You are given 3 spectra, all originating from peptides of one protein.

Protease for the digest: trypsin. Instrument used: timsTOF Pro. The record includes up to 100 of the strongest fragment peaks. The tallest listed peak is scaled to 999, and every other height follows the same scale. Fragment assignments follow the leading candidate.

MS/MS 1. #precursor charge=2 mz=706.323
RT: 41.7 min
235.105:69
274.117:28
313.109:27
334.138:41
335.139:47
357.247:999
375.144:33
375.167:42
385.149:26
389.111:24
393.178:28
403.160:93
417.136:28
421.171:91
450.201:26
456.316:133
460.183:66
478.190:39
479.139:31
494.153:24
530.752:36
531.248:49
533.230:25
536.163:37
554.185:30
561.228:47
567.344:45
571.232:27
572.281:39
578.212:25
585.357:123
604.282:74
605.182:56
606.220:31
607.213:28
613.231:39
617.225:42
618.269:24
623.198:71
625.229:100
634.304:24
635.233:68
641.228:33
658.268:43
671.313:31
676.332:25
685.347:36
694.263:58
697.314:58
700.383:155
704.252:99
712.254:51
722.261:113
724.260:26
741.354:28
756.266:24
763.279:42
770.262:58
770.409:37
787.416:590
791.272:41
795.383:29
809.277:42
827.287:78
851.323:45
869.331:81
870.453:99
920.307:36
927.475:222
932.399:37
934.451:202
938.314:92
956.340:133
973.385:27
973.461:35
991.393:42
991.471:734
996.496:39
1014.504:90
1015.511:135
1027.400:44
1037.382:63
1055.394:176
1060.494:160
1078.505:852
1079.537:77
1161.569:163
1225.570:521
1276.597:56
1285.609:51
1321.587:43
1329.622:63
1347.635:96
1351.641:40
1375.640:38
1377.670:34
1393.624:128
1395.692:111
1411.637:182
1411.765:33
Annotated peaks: internal FS at 235.105, b3 at 334.138, y3 at 357.247, b4-H2O at 403.160, b4 at 421.171, y4 at 456.316, b5-H2O at 460.183, b5 at 478.190, internal M(+15.99)SDE at 479.139, y10-H2O++ at 530.752, b6-CH4SO at 561.228, y5-H2O at 567.344, y5 at 585.357, y11-H2O++ at 604.282, b6-H2O at 607.213, b6 at 625.229, parent-H2O++ at 697.314, y6 at 700.383, b7 at 712.254, y7 at 787.416, b8-H2O at 809.277, b8 at 827.287, y8-CH4SO at 870.453, y9-CH4SO at 927.475, y8 at 934.451, b9-H2O at 938.314, y9-H2O at 973.461, b10-CH4SO at 991.393, y9 at 991.471, y10-CH4SO at 1014.504, a10 at 1027.400, b10-H2O at 1037.382, b10 at 1055.394, y10-H2O at 1060.494, y10 at 1078.505, y11-CH4SO at 1161.569, y11 at 1225.570, y12-CH4SO at 1276.597, parent at 1411.637
Top hit: ADFSGM(+15.99)SDEVPLK (0.99)

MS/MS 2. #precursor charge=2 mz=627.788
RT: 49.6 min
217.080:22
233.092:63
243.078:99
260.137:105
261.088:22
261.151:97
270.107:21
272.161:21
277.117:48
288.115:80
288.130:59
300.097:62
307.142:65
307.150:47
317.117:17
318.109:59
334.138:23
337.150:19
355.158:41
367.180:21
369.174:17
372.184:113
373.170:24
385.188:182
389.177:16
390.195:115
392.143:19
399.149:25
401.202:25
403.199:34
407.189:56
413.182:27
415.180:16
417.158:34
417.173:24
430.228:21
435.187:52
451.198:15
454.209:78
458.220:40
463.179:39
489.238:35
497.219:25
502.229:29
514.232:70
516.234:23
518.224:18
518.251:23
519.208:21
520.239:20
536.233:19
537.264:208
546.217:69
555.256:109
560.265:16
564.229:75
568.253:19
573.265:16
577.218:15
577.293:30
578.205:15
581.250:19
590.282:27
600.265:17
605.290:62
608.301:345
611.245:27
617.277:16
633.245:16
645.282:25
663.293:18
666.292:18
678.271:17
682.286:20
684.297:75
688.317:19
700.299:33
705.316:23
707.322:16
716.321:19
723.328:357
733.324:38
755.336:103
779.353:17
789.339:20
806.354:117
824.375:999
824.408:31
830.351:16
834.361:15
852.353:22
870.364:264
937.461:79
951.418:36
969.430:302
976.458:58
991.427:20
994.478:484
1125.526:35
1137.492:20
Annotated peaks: internal TD at 217.080, a2 at 233.092, b2-H2O at 243.078, b2 at 261.088, y2 at 261.151, internal TDA-H2O at 270.107, internal GIT at 272.161, internal FE at 277.117, internal TDA at 288.115, b3-H2O at 300.097, b3 at 318.109, internal DAF at 334.138, y3-H2O at 372.184, y3-NH3 at 373.170, y3 at 390.195, internal ITDA at 401.202, internal MGIT at 403.199, b4-H2O at 413.182, internal TDAF at 435.187, internal DAFE at 463.179, y9-NH3++ at 489.238, b5-H2O at 514.232, y4-NH3 at 520.239, y4 at 537.264, y5-H2O at 590.282, y5 at 608.301, b7-H2O at 700.299, y6-H2O at 705.316, y6 at 723.328, y7-H2O at 806.354, y7 at 824.375, y8 at 937.461, y9-H2O at 976.458, y9 at 994.478, y10 at 1125.526
Top hit: EMGITDAFENK (0.99)

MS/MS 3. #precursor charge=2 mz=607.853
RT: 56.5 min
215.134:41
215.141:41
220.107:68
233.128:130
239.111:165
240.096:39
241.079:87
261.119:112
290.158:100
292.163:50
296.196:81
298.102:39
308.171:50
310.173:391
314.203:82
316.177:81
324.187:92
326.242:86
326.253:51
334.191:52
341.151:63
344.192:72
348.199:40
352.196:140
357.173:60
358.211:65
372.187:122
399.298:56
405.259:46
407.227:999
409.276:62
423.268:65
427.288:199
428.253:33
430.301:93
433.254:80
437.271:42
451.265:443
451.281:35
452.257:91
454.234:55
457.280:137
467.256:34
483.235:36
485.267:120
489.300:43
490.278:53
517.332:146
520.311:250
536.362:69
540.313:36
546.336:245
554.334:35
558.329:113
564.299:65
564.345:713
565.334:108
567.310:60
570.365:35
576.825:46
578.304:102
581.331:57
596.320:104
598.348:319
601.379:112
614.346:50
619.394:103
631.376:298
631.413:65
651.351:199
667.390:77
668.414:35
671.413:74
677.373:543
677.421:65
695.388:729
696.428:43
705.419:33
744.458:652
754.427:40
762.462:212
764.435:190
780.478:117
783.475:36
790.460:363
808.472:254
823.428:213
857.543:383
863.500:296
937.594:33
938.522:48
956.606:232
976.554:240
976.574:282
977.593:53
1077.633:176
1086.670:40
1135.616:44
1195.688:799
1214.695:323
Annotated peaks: b2 at 239.111, y2-H2O at 292.163, internal TIV-H2O at 296.196, y2 at 310.173, internal TIV at 314.203, internal IVI at 326.242, b6++ at 348.199, b3 at 352.196, internal IML at 358.211, y3 at 407.227, a4 at 423.268, internal TIVI at 427.288, b4-H2O at 433.254, b4 at 451.265, internal IVIM at 457.280, y4 at 520.311, b5-H2O at 546.336, b5 at 564.345, y5 at 651.351, a6 at 667.390, b6-H2O at 677.373, b6 at 695.388, y6 at 764.435, a7 at 780.478, b7-H2O at 790.460, b7 at 808.472, y7 at 863.500, y9 at 1077.633, parent at 1214.695
Top hit: HTIVIMLPYK (0.99)
Likely co-fragmented peptide: QEVILNSGILK (2+, m/z 607.36): b3 at 357.173, y4 at 430.301, y5 at 517.332, y6 at 631.376, y7 at 744.458, y8 at 857.543, y9 at 956.606

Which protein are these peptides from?
Serpin domain-containing protein (A0A8C9YKK6, Sander lucioperca).

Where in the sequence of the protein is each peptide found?
HTIVIMLPYK (248-257), EMGITDAFENK (317-327), ADFSGMSDEVPLK (328-340).

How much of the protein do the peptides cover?
Covered: 34 of 402 residues = 8%.